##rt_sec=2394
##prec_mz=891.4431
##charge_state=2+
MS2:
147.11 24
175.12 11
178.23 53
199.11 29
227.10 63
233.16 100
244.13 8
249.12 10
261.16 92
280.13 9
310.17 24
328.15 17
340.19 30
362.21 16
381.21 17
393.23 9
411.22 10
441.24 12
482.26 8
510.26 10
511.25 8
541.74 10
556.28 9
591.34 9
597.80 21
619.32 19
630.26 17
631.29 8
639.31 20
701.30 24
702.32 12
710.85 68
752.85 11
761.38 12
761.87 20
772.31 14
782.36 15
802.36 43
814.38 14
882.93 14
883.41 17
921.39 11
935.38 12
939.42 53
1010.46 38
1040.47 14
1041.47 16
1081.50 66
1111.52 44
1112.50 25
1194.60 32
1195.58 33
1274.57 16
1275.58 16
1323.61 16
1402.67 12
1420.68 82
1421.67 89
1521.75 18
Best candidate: LFTPEIAAHYEEAYK
Confidence in the match: 99%
Modifications: none | Elemental formula: C84H120N18O25 | Monoisotopic mass: 1780.8672 Da | Mass error: +2.5 ppm | Explained intensity: 63% | Source protein: MDAR (A0A0A7TUT8) | Residues: 252-266 | Stretches of unproven order: L1-F2, A13-Y14
Fragment annotation: y1 +K = 147.11; y3 +AY = 381.21; y4 +E = 510.26; y5 +E = 639.31; y6 +Y = 802.36; y7 +H = 939.42; y8 +A = 1010.46; y9 +A = 1081.50; y10 +I = 1194.60; y10^2 = 597.80; y11 +E = 1323.61; y12 +P = 1420.68; y12^2 = 710.85; y13 +T = 1521.75; y13^2 = 761.38; b2 +LF = 261.16; b3 +T = 362.21; y12-18 = 1402.67; y13-17^2 = 752.85; a2 = 233.16; precursor-17^2 = 882.93; internal TP = 199.11; internal PE = 227.10; internal FT = 249.12; internal TPE = 328.15; internal PEI = 340.19; internal IAAH = 393.23; internal TPEI = 441.24; internal PEIAA = 482.26; internal PEIAAH = 619.32

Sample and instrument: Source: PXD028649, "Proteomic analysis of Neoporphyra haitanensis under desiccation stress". The sample comes from Pyropia haitanensis. Sample conditions: material: thalli; treatment: desiccation to 5% relative water content. Proteolysis was carried out with trypsin. Run on Orbitrap Fusion Lumos, fragmented with HCD.